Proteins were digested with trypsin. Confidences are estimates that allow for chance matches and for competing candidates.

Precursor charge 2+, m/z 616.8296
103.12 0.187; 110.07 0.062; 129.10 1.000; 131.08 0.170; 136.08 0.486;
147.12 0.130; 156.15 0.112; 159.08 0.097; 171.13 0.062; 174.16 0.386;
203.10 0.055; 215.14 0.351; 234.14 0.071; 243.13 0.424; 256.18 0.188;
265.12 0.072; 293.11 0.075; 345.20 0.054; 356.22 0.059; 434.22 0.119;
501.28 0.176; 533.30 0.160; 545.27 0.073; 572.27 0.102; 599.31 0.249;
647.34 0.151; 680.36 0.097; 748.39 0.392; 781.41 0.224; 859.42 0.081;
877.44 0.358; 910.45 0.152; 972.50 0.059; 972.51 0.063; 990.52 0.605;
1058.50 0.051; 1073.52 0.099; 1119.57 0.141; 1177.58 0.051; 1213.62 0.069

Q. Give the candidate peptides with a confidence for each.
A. IELETNSTLGR
Estimated probability: 0.99

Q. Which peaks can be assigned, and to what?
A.
  215.14 a2
  243.13 b2
  356.22 b3
  647.34 y6
  748.39 y7
  859.42 y8-H2O
  877.44 y8
  972.51 y9-H2O
  990.52 y9
  1119.57 y10

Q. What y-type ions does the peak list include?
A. y6, y7, y8, y9 and y10.